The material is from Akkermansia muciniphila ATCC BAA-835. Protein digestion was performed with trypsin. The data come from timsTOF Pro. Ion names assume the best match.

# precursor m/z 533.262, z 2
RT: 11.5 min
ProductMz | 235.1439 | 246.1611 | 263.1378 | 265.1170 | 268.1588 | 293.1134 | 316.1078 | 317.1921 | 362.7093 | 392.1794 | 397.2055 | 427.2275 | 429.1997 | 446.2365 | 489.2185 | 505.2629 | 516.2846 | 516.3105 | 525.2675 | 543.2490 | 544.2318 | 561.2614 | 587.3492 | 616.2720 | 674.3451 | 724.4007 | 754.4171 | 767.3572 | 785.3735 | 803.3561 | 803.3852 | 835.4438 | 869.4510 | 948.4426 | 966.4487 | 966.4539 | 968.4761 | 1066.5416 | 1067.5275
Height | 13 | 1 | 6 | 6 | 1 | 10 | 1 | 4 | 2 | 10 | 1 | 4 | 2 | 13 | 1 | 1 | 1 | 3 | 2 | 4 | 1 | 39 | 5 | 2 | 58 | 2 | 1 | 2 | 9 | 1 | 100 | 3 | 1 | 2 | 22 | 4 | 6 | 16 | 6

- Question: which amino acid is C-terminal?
  Residue: arginine (R).

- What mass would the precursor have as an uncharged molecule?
  1064.509 Da [(m/z − 1.00728) × 2].

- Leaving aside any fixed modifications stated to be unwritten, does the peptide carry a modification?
  No.

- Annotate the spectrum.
  - y(3), 317.1921
- y(4), 446.2365
- y(5), 561.2614
- y(6), 674.3451
- y(7), 803.3852
- y(8), 966.4539
- b(2), 263.1378
- b(3), 392.1794
- b(4), 505.2629
- y(5)-H2O, 543.2490
- y(5)-NH3, 544.2318
- y(7)-H2O, 785.3735
- y(8)-H2O, 948.4426
- a(2), 235.1439
- internal-YE-CO, 265.1170
- internal-YE, 293.1134
- internal-IDEA, 429.1997

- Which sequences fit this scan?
  VYEIDEAAR (0.99)

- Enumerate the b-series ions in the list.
  b2, b3 and b4.